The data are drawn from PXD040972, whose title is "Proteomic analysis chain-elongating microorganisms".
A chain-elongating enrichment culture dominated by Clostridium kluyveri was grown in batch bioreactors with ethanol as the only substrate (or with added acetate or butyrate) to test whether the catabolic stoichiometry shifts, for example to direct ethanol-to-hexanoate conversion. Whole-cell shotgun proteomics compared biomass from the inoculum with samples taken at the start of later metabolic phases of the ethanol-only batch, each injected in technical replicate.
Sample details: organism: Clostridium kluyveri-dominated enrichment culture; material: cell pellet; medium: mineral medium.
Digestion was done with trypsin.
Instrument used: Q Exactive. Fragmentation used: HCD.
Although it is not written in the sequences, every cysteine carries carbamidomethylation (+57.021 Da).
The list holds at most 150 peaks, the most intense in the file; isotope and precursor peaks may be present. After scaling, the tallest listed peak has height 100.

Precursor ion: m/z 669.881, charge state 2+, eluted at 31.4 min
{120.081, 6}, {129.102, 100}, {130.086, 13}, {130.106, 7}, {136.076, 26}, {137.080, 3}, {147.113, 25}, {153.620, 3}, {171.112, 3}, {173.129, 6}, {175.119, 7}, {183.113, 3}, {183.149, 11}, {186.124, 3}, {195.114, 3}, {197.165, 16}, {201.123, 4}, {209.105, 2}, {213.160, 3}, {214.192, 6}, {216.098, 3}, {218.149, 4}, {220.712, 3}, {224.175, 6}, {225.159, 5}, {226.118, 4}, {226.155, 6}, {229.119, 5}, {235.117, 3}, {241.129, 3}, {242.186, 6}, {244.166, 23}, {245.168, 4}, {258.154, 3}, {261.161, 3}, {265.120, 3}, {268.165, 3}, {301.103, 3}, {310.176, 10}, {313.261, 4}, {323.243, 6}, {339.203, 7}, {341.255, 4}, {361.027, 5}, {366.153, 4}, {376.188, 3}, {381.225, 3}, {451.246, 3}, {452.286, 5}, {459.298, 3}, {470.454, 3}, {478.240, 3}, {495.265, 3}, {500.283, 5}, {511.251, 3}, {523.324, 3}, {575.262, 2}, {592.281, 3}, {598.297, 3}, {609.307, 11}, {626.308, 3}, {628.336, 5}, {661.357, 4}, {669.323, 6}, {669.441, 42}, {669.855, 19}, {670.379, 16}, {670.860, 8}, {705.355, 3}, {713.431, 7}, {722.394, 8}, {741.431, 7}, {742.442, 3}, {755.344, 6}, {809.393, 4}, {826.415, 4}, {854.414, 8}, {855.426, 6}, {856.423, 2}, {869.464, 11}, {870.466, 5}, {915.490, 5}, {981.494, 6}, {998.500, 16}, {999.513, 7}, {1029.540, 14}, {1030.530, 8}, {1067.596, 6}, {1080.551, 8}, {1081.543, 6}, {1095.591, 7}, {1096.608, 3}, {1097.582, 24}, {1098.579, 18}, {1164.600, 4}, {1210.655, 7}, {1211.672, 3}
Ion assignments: y1 = 147.113; y2 = 244.166; y3 = 381.225; y4 = 495.265; y5 = 609.307; y6 = 722.394; y7 = 869.464; y8 = 998.500; y9 = 1097.582; y10 = 1210.655; b2 = 242.186; b3 = 341.255; b9 = 1095.591; y1-18 = 129.102; y1-17 = 130.086; y2-18 = 226.155; y4-17 = 478.240; y5-17 = 592.281; y8-17 = 981.494; y9-17 = 1080.551; b2-18 = 224.175; b2-17 = 225.159; b3-18 = 323.243; b4-18 = 452.286; b6-17 = 713.431; a2 = 214.192; a3 = 313.261; a9 = 1067.596; parent-17^2 = 661.357; internal NNH = 366.153; internal VEF = 376.188; imm F = 120.081; y1-18 13C = 130.106; y2 13C = 245.168; y7 13C = 870.466; y9 13C = 1098.579
Leading candidate: KIVEFLNNHPK (confidence 99%)
Mods: none | Chemical formula: C62H99N17O16 | Share of listed intensity explained: 51% | Bond coverage: 10 of 10 | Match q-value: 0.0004 | Neutral mass: 1337.747 Da